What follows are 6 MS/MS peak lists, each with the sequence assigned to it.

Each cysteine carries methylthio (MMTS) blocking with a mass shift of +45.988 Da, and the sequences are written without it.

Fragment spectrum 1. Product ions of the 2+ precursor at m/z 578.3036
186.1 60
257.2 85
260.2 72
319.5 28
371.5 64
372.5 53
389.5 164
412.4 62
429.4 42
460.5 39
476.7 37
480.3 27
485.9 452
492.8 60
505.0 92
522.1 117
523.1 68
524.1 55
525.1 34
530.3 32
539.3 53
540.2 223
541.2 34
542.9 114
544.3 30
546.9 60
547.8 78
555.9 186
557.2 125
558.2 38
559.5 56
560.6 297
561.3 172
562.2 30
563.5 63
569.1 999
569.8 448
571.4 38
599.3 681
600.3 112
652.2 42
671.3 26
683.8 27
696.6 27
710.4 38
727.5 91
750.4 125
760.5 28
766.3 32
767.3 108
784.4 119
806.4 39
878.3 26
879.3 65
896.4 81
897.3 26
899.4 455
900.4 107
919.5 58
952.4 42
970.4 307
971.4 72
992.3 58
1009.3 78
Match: ANAN[Deamidated]GQPIEIK
Probability: 99%
Peak labels: 569.1 -> precursor-18^2, 599.3 -> y5, 899.4 -> y8, 485.9 -> y9^2, 970.4 -> y9, 540.2 -> b6-17, 389.5 -> y3, 557.2 -> b6, 750.4 -> b8-17, 784.4 -> y7, 542.9 -> y10^2, 600.3 -> y5 isotope, 767.3 -> b8, 900.4 -> y8 isotope, 727.5 -> y6, 257.2 -> b3, 896.4 -> b9, 971.4 -> y9 isotope, 260.2 -> y2, 879.3 -> b9-17, 186.1 -> b2, 992.3 -> b10-17, 539.3 -> b6-18, 952.4 -> y9-18, 710.4 -> y6-17, 558.2 -> b6 isotope, 541.2 -> b6-17 isotope, 766.3 -> y7-18, 897.3 -> b9 isotope, 878.3 -> b9-18

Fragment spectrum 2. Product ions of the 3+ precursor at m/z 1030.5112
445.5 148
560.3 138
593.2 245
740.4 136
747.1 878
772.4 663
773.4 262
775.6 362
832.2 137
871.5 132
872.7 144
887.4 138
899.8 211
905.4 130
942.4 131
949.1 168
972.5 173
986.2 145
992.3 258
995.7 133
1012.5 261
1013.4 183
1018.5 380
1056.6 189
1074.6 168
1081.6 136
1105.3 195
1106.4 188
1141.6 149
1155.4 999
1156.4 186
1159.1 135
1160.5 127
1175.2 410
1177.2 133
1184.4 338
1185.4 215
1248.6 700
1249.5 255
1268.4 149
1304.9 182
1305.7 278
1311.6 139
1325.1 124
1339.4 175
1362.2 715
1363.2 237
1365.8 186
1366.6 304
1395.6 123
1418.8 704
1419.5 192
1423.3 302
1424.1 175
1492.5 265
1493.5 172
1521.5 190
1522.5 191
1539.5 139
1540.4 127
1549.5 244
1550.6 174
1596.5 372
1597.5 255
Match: DHLNLFSDYYASLGPPNPDTVPDDGKLK with an M+1 precursor
Probability: 99%
Peak labels: 747.1 -> y14^2, 1362.2 -> y25^2, 1418.8 -> y26^2, 1248.6 -> y23^2, 772.4 -> y7, 1175.2 -> y22^2, 1596.5 -> b14, 775.6 -> y15^2, 1184.4 -> y11, 1492.5 -> y14, 773.4 -> y7 isotope, 992.3 -> y19^2 or b18-18^2, 1597.5 -> b14 isotope, 593.2 -> b5, 1549.5 -> y15, 1185.4 -> y11 isotope, 1105.3 -> b9, 1522.5 -> b13-18 isotope, 1521.5 -> b13-18, 1304.9 -> y24^2, 1339.4 -> b11, 1550.6 -> y15 isotope, 972.5 -> y9, 1493.5 -> y14 isotope, 1268.4 -> b10, 1539.5 -> b13, 560.3 -> y5, 832.2 -> y16^2, 740.4 -> b6, 1159.1 -> b21^2, 871.5 -> y8, 942.4 -> b8, 1540.4 -> b13 isotope, 1395.6 -> y13

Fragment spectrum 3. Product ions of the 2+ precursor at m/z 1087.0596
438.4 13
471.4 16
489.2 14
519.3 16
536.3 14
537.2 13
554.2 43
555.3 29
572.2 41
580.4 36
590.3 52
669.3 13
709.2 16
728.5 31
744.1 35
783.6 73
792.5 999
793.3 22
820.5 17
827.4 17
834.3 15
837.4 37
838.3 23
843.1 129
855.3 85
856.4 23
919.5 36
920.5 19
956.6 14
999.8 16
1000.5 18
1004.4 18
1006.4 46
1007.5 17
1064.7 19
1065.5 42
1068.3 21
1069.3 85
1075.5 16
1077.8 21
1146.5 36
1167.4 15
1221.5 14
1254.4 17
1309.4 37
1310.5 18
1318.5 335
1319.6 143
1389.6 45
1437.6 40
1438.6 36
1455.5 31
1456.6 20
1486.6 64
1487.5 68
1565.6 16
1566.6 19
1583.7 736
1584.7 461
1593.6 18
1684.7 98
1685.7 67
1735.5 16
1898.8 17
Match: SSSQVTPPAPSQSPLEAAYKK
Probability: 99%
Peak labels: 792.5 -> y15^2, 1583.7 -> y15, 1584.7 -> y15 isotope, 1318.5 -> y12, 1319.6 -> y12 isotope, 843.1 -> y16^2, 1684.7 -> y16, 855.3 -> b9, 1487.5 -> y14 isotope, 1685.7 -> y16 isotope, 1486.6 -> y14, 590.3 -> b6, 1006.4 -> y9, 1389.6 -> y13, 572.2 -> b6-18, 837.4 -> b9-18, 919.5 -> y8, 580.4 -> y5, 744.1 -> y14^2, 856.4 -> b9 isotope, 1077.8 -> precursor-18^2, 920.5 -> y8 isotope, 1593.6 -> b16, 1898.8 -> b19, 1007.5 -> y9 isotope, 1254.4 -> b13, 709.2 -> y6, 1167.4 -> b12

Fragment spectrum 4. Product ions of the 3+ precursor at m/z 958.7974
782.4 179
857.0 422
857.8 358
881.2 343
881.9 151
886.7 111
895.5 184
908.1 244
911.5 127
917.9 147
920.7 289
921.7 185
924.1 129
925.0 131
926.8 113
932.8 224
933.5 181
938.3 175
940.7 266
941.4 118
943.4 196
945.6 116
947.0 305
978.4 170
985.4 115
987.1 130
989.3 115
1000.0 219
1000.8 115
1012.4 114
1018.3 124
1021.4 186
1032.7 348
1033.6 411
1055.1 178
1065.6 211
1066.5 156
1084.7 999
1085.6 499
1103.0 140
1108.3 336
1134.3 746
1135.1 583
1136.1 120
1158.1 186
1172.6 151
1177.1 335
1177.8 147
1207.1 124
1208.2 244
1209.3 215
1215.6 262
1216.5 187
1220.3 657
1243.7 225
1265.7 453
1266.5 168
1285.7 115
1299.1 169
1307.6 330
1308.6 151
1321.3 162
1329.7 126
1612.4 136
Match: NTQDFTGHALAFYRDDAYLDDLAIK with an M+1 precursor
Probability: 99%
Peak labels: 1134.3 -> y20^2, 1265.7 -> y22^2, 1307.6 -> b23^2, 920.7 -> y24^3, 1215.6 -> b21^2, 1208.2 -> y21^2, 1158.1 -> b20^2, 1021.4 -> y9, 933.5 -> y8-17, 987.1 -> y17^2, 1329.7 -> y23^2, 926.8 -> b16^2

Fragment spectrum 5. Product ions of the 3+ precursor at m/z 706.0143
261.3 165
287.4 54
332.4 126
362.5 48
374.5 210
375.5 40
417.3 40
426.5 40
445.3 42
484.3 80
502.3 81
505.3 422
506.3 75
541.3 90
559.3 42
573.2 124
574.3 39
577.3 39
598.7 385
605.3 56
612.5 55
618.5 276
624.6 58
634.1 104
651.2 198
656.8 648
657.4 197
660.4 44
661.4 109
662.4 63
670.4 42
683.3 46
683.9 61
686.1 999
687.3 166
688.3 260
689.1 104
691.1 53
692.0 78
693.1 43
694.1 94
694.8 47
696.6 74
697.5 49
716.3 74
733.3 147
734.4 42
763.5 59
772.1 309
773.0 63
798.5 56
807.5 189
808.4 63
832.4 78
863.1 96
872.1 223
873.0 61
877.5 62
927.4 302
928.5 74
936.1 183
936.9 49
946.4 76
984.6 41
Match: FPQEAPKDQQNVQQDSQK with an M+1 precursor
Probability: 99%
Peak labels: 656.8 -> y17^3, 772.1 -> y13^2, 872.1 -> y15^2, 807.5 -> y14^2, 936.1 -> y16^2, 733.3 -> y6, 573.2 -> b5, 863.1 -> y15-18^2, 502.3 -> b4, 484.3 -> b4-18, 832.4 -> y7, 692.0 -> b12^2, 946.4 -> y8, 716.3 -> y6-17, 877.5 -> b15^2, 605.3 -> y5, 670.4 -> b6, 734.4 -> y6 isotope, 984.6 -> y17^2, 574.3 -> b5 isotope

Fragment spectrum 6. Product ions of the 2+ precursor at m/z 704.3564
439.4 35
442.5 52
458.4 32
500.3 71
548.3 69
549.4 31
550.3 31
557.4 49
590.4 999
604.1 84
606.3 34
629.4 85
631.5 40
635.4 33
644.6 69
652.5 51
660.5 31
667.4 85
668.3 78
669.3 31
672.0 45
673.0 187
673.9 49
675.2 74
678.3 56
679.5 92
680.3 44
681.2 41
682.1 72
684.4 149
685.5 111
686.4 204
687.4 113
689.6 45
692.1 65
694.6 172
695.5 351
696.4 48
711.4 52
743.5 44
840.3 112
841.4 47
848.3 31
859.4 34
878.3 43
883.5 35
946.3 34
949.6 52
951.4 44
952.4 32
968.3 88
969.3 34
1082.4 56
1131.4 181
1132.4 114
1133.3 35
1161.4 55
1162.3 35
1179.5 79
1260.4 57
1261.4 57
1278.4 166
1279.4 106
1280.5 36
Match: KFYQEYSTNVK with an M+1 precursor
Probability: 99%
Peak labels: 695.5 -> precursor-17^2, 1131.4 -> y9, 694.6 -> precursor-18^2, 1278.4 -> y10, 1132.4 -> y9 isotope, 840.3 -> y7, 1279.4 -> y10 isotope, 968.3 -> y8, 548.3 -> y5, 1261.4 -> y10-17, 678.3 -> b5-18, 1161.4 -> b9, 1162.3 -> b9 isotope, 859.4 -> b6, 946.3 -> b7, 969.3 -> y8 isotope, 550.3 -> b4-17, 549.4 -> y5 isotope

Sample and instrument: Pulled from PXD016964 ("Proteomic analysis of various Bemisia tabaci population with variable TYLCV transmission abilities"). The analysed material came from Bemisia tabaci. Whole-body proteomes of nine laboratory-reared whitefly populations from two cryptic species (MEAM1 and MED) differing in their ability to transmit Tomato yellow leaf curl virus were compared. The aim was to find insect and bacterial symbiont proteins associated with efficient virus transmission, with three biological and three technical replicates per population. Recorded for this sample: material: whole adult insects; medium: cotton seedlings. Proteins were subjected to digestion with trypsin. Instrument = LTQ Orbitrap Velos. Fragment masses are of low resolution, good to about 0.5 m/z.